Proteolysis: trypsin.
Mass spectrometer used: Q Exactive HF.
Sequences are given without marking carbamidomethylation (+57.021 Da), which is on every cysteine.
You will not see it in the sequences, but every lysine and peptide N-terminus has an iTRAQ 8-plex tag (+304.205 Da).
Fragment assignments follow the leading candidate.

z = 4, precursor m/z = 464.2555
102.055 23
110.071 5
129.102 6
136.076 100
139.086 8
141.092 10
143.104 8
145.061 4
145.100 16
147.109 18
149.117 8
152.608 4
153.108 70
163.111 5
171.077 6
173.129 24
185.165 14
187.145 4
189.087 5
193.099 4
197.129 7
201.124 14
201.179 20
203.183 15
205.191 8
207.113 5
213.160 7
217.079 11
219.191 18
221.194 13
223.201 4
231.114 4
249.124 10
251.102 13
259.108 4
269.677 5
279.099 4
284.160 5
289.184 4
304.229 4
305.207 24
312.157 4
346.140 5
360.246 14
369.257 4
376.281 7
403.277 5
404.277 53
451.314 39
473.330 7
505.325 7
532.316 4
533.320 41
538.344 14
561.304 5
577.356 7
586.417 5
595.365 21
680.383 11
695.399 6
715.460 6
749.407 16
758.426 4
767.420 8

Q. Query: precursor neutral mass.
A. Subtract 1.00728 from the m/z and multiply the result by 4: 1852.993 Da.

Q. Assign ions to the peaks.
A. imm E at 102.055; imm Y at 136.076; int SL-CO at 173.129; int TD-CO at 189.087; int SL at 201.124; int TD at 217.079; y_2^2 at 269.677; y_3-H2O^2 at 289.184; intact tag at 305.207; a_1 at 376.281; b_1 at 404.277; y_1 at 451.314; a_2 at 505.325; b_2 at 533.320; y_2 at 538.344; y_3-H2O at 577.356; y_3 at 595.365; b_3 at 680.383; b_4-H2O at 749.407; y_4 at 758.426; b_4 at 767.420

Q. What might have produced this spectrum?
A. VEFSLTDYGSK (99%)

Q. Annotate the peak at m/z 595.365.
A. m/z 595.365, ion y_3, the last 3 residues (GSK), charge 1+.

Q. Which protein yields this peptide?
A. Collagen alpha-3(VI) chain (A0A8C2RV80), residues 2637 to 2647 (other genes whose proteins hold it: 4).

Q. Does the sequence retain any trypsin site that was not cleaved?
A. Zero missed sites.

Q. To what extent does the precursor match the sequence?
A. The theoretical m/z is 464.2581, which gives an error of -5.6 ppm.